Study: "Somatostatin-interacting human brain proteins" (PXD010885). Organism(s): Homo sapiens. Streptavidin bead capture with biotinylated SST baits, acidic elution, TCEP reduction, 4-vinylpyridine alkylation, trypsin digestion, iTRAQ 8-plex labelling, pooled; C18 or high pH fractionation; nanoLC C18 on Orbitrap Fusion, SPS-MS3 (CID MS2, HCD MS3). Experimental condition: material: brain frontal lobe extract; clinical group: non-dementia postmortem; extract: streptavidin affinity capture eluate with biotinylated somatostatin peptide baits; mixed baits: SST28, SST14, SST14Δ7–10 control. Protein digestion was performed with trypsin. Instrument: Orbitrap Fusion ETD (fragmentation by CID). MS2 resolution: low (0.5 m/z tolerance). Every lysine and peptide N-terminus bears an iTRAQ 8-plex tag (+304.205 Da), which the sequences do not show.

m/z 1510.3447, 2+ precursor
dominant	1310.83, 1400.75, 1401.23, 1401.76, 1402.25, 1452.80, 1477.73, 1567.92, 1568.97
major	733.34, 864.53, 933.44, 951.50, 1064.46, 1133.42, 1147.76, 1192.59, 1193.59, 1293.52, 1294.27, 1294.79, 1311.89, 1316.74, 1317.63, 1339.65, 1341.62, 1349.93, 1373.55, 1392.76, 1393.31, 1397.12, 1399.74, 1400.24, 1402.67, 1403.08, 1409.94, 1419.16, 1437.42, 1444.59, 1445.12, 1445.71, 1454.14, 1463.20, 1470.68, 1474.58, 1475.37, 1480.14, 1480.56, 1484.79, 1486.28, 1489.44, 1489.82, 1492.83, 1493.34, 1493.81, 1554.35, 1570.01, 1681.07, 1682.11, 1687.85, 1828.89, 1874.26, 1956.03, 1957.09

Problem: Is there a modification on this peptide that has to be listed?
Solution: None.

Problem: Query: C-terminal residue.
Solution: Arginine, symbol R.

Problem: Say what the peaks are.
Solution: 1147.76 [y7], 1310.83 [y8 +Y], 1409.94 [y9 +V], 1567.92 [y11 +GT], 1681.07 [y12 +L], 1956.03 [y14 +QF], 733.34 [b5], 864.53 [b6 +M], 951.50 [b7 +S], 1064.46 [b8 +I], 1192.59 [b9 +Q], 1339.65 [b10 +F], 1452.80 [b11 +L], 933.44 [b7-H2O], 1193.59 [b9 isotope], 1311.89 [y8 isotope], 1568.97 [y11 isotope], 1682.11 [y12 isotope], 1957.09 [y14 isotope]

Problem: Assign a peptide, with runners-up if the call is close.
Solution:
#1 EAGGNMSIQFLGTVYKVNILTR	99%

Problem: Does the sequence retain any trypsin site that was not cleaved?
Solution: 1; cleavage was missed after K16.